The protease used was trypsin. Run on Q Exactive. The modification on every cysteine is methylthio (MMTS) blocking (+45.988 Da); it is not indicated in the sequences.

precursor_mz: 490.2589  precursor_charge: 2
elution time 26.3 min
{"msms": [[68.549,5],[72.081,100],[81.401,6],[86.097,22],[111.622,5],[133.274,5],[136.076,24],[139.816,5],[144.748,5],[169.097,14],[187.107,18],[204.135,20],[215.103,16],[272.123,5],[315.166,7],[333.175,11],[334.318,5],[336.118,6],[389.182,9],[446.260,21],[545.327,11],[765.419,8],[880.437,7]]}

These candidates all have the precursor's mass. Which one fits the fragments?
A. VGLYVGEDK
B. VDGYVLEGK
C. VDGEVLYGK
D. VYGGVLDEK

B, sequence VDGYVLEGK.

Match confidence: confident
Fragment assignments: 204.135 -> y2, 333.175 -> y3, 446.260 -> y4, 545.327 -> y5, 765.419 -> y7, 880.437 -> y8, 215.103 -> b2, 272.123 -> b3, 315.166 -> y3-18, 187.107 -> a2, 336.118 -> int. DGY, 72.081 -> imm(V), 86.097 -> imm(L/I), 136.076 -> imm(Y)